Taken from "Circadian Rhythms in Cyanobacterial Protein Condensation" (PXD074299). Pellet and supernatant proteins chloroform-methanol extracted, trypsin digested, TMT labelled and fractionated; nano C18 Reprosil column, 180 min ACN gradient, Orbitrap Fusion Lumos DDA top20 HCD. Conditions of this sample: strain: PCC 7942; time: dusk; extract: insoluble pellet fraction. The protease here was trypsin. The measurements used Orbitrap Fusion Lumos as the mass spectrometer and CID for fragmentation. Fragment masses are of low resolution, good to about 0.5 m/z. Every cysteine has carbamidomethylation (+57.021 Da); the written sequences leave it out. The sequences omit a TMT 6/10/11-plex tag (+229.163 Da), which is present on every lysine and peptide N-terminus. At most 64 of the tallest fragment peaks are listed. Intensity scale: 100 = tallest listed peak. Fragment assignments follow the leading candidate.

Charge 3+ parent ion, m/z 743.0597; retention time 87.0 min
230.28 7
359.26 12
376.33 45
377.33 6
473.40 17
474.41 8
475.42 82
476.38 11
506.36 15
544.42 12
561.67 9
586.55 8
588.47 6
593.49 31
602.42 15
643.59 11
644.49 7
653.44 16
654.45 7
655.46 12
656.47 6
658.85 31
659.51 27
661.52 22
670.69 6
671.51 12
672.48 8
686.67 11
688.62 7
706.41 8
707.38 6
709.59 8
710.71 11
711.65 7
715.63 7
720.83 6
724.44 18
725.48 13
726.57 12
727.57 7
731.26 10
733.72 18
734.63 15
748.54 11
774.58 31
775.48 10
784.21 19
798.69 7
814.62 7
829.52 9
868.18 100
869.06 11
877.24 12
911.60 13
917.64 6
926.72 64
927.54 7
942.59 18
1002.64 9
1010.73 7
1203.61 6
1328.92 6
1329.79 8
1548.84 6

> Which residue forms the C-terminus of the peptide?
It is lysine (K).

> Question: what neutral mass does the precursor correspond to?
Using (m/z − 1.00728) × 3, the mass is 2226.157 Da.

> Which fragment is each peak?
376.33 y1 +K, 475.42 y2 +V, 661.52 y3 +W, 748.54 y4 +S, 911.60 y5 +Y, 588.47 b3 +CVV, 659.51 b4 +A, 774.58 b5 +D, 1002.64 b7 +PM, 1203.61 b10 +GSG, 602.42 b10 2+, 658.85 b11 2+ +L, 784.21 b13 2+ +YS, 877.24 b14 2+ +W, 926.72 b15 2+ +V, 359.26 y1-NH3, 593.49 b10-H2O 2+, 1548.84 b13-H2O, 868.18 b14-H2O 2+, 917.64 b15-H2O 2+, 377.33 y1 isotope, 476.38 y2 isotope, 775.48 b5 isotope

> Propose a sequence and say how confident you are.
CVVADPMGSGLYSWVK
Certainty: 99%

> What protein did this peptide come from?
cysteine synthase (Synpcc7942_0171, Q31RW6), residues 245 to 260.

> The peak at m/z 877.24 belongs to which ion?
Peak m/z 877.24 -> b14 2+: the first 14 residues (CVVADPMGSGLYSW), charge 2+.

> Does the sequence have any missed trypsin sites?
There are none.

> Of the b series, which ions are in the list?
b3, b4, b5, b7, b10, b11, b13, b14 and b15.